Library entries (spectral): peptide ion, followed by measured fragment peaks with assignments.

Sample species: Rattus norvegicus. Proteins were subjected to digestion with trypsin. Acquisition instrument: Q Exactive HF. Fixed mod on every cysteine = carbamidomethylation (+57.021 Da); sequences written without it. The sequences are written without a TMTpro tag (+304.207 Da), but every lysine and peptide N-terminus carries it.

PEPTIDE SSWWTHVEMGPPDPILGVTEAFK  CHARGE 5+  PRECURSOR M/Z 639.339
451.320;999 = y1
1050.631;901
120.081;895 = Imm-F
1505.718;819 = b10
1814.848;590 = b13
1317.656;575 = b8
598.389;451 = y2
1089.544;397 = b6
1188.612;383 = b7
110.071;382 = Imm-H
183.149;315 = int(PI-CO)
753.461;315
952.485;289 = b5
840.494;282
1061.550;276 = a6
323.225;263
1147.684;257
310.140;238 = int(PPD)
678.382;195
920.509;190
1448.695;183 = b9
669.426;183 = y3
934.476;164 = y22(3+)
211.144;157 = int(PI)
136.076;141
1160.617;139 = a7
1071.533;139 = b6-H2O
305.215;133 = cleaved tag
953.577;131
851.437;127 = b4
621.426;117
791.464;114
159.092;113 = Imm-W
230.170;109
1602.769;101 = b11
548.373;101
1122.720;101
201.106;101
1487.706;98 = b10-H2O
213.087;97 = int(PD)
1030.569;88
440.283;85
823.435;77
564.403;71
1289.661;70 = a8
899.516;68 = y5
418.298;67
326.154;66
367.163;66 = int(GPPD)
381.251;65 = int(PILG)
591.343;63
388.288;63
798.469;62 = y4
298.176;60
1043.539;60
155.082;59 = int(GP)
775.464;59
240.134;57
395.230;56
181.097;56
231.098;56 = int(TE)
1796.839;55 = b13-H2O
665.359;52 = b3
191.118;51
Probability correct: 99%